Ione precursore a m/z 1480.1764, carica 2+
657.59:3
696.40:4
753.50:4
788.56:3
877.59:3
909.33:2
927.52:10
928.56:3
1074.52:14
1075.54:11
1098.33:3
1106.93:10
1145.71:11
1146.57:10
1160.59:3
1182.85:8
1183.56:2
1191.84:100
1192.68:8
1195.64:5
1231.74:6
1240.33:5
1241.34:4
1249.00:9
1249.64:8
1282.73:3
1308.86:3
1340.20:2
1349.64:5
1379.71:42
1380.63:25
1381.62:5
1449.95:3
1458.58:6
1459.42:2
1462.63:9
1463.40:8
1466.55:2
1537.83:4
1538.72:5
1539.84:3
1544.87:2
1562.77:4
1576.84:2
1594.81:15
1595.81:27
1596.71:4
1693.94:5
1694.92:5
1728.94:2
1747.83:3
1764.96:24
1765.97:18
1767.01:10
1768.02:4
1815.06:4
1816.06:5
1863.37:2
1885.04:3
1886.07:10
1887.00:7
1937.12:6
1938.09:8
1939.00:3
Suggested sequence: MMTVNGLFGAGDAVGGTPHAFSSGSFTEGR selected as M+1, 70%; or MTTVDGLFGAGDTVGGTPHAFSSGSFTEGR, 15%
Identified fragments (top candidate):
657.59:3 (unknown)
696.40:4 (y6)
753.50:4 (y7)
788.56:3 (unknown)
877.59:3 (b8-NH3)
909.33:2 (unknown)
927.52:10 (y9)
928.56:3 (y9 13C)
1074.52:14 (y10)
1075.54:11 (y10 13C)
1098.33:3 (unknown)
1106.93:10 (y23^2)
1145.71:11 (y11)
1146.57:10 (unknown)
1160.59:3 (unknown)
1182.85:8 (unknown)
1183.56:2 (unknown)
1191.84:100 (y25^2)
1192.68:8 (unknown)
1195.64:5 (unknown)
1231.74:6 (unknown)
1240.33:5 (unknown)
1241.34:4 (unknown)
1249.00:9 (y26^2 or b26^2)
1249.64:8 (unknown)
1282.73:3 (y12)
1308.86:3 (unknown)
1340.20:2 (unknown)
1349.64:5 (unknown)
1379.71:42 (y13)
1380.63:25 (y13 13C)
1381.62:5 (unknown)
1449.95:3 (unknown)
1458.58:6 (unknown)
1459.42:2 (unknown)
1462.63:9 (unknown)
1463.40:8 (unknown)
1466.55:2 (unknown)
1537.83:4 (y15)
1538.72:5 (unknown)
1539.84:3 (unknown)
1544.87:2 (unknown)
1562.77:4 (b17-NH3)
1576.84:2 (y16-H2O)
1594.81:15 (y16)
1595.81:27 (unknown)
1596.71:4 (unknown)
1693.94:5 (y17)
1694.92:5 (y17 13C)
1728.94:2 (unknown)
1747.83:3 (y18-NH3)
1764.96:24 (y18)
1765.97:18 (y18 13C)
1767.01:10 (unknown)
1768.02:4 (unknown)
1815.06:4 (unknown)
1816.06:5 (unknown)
1863.37:2 (unknown)
1885.04:3 (b20)
1886.07:10 (unknown)
1887.00:7 (unknown)
1937.12:6 (y20)
1938.09:8 (y20 13C)
1939.00:3 (unknown)

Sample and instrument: Peptides were generated by digestion with trypsin. The fragment scans are low resolution (about ±0.5 m/z).